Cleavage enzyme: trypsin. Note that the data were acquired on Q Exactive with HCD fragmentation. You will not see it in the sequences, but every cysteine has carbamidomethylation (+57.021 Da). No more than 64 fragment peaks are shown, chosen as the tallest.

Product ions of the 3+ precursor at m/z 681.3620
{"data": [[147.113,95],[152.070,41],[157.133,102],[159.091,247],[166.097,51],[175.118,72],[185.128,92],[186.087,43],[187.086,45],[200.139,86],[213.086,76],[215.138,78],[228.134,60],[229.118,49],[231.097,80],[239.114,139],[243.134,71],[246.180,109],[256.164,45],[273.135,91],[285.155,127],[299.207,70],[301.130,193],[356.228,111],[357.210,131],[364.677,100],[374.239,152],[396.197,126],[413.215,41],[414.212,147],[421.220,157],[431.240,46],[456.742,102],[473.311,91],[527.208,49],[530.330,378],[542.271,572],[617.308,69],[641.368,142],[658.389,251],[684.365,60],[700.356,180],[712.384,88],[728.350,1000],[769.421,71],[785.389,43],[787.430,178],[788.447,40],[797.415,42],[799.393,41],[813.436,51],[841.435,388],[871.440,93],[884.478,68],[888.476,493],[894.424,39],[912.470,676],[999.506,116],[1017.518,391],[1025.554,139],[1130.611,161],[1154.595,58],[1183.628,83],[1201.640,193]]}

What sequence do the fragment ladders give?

The precursor ion (m/z 681.3620, charge 3+) has a neutral mass of 2041.064 Da.

y series, C-terminal residue first, counted from water plus a proton (19.018):
y1 147.113: +128.095 = K
y2 246.180: +99.067 = V
y3 374.239: +128.059 = Q
y4 473.311: +99.072 = V
y5 530.330: +57.019 = G
y6 658.389: +128.059 = Q
y7 787.430: +129.041 = E
y8 888.476: +101.046 = T
y9 1017.518: +129.042 = E
y10 1130.611: +113.093 = L/I
y11 1201.640: +71.029 = A
Gap between the last y ion and the whole peptide (MH+): 840.43 = residues left unassigned

We read the b series from the N-terminus, starting from a proton (1.007):
b2 301.130: +300.123 = a mass that would fit H + Y, or N + W
b3 414.212: +113.082 = L/I
b4 542.271: +128.059 = Q
b5 728.350: +186.079 = W
b6 841.435: +113.085 = L/I
b7 912.470: +71.035 = A
b8 1025.554: +113.084 = L/I
b9 1154.595: +129.041 = E

Partial sequence: [300.123 Da]LQWLALETEQGVQVK. L stands for leucine or isoleucine, which have the same mass.

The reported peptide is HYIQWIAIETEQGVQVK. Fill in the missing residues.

300.123 Da is HY, whose residues add up to 300.122.
Total: 2041.063 Da calculated, 2041.064 Da from the precursor.

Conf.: 99%
Labelled peaks:
* 147.113 = y1 +K
* 246.180 = y2 +V
* 374.239 = y3 +Q
* 473.311 = y4 +V
* 530.330 = y5 +G
* 658.389 = y6 +Q
* 787.430 = y7 +E
* 888.476 = y8 +T
* 1017.518 = y9 +E
* 1130.611 = y10 +I
* 1201.640 = y11 +A
* 301.130 = b2 +HY
* 414.212 = b3 +I
* 542.271 = b4 +Q
* 728.350 = b5 +W
* 364.677 = b5^2
* 841.435 = b6 +I
* 421.220 = b6^2
* 912.470 = b7 +A
* 456.742 = b7^2
* 1025.554 = b8 +I
* 1154.595 = b9 +E
* 785.389 = b13^2
* 356.228 = y3-H2O
* 357.210 = y3-NH3
* 769.421 = y7-H2O
* 999.506 = y9-H2O
* 1183.628 = y11-H2O
* 273.135 = a2
* 700.356 = a5
* 813.436 = a6
* 884.478 = a7
* 157.133 = int IA-CO
* 185.128 = int IA
* 186.087 = int QG
* 200.139 = int VQ-CO
* 213.086 = int ET-H2O
* 215.138 = int IE-CO
* 228.134 = int VQ
* 231.097 = int ET
* 243.134 = int IE
* 285.155 = int QGV
* 413.215 = int QGVQ
* 159.091 = imm(W)